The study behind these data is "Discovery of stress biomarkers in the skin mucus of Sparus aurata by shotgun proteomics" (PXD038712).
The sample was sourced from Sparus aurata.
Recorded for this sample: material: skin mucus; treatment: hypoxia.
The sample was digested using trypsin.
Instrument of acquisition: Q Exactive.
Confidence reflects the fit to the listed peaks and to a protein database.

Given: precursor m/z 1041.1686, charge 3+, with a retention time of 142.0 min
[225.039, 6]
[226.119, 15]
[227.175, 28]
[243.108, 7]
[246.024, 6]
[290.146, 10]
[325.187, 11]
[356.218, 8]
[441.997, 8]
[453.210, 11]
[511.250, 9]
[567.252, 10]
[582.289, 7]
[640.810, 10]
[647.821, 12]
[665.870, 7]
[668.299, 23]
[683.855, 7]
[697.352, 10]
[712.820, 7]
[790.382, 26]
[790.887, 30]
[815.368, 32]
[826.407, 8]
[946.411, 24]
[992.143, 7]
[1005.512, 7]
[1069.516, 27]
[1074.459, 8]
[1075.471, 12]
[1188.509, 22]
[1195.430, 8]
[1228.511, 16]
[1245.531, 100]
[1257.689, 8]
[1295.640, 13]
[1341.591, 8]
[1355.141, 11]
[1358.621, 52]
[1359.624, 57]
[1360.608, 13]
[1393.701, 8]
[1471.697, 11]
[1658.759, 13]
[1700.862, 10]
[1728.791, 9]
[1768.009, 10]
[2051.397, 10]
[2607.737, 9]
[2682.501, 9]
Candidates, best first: {"LLEMNLM(ox)HAPQVADAILGNQMFTNYDR": "weak, 50%", "LLEM(ox)NLMHAPQVADAILGNQMFTNYDR": "weak, 45%"}
From protein: Clathrin heavy chain (cltca, A0A671V0B5) | Location: 585-611 | Species: Sparus aurata | Neutral mass: 3120.484 Da
Ion assignments under the best match: y(10) 1245.531 | y(11) isotope 1359.624 | y(11) 1358.621 | y(6) 815.368 | b(14)++ isotope 790.887 | b(2) 227.175 | b(9) 1069.516 | b(14)++ 790.382 | y(7) 946.411 | y(5) 668.299 | y(9) 1188.509 | y(10)-NH3 1228.511 | int PQ 226.119 | b(11)++ 647.821 | y(3) 453.210 | int PQV 325.187 | y(12) 1471.697 | b(12)++ 697.352 | y(4) 567.252 | y(2) 290.146 | y(15) 1728.791 | int PQVAD 511.250 | y(11)-NH3 1341.591 | b(12) 1393.701 | b(3) 356.218 | y(8) 1074.459 | int PQVADA 582.289 | b(9)-CH4SO 1005.512 | int NQ 243.108